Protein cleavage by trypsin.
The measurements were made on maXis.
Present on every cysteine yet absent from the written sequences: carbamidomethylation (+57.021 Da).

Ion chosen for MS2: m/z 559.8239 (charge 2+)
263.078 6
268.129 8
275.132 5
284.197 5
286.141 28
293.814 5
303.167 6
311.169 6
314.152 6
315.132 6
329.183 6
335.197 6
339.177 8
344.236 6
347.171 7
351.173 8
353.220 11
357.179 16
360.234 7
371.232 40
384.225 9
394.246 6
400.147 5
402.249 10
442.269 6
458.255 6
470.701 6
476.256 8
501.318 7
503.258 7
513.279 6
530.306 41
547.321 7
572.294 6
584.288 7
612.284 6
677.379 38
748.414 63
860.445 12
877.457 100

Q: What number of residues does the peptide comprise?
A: The peptide has 9 residues.

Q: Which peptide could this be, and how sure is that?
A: LKEAFQNIR
Confidence: 0.99

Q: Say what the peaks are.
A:
| m/z | ion |
|---|---|
| 329.183 | internal-KEA |
| 353.220 | b(3)-H2O |
| 371.232 | b(3) |
| 402.249 | y(3) |
| 442.269 | b(4) |
| 476.256 | internal-KEAF |
| 513.279 | y(4)-NH3 |
| 530.306 | y(4) |
| 677.379 | y(5) |
| 748.414 | y(6) |
| 877.457 | y(7) |

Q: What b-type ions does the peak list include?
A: b3 and b4.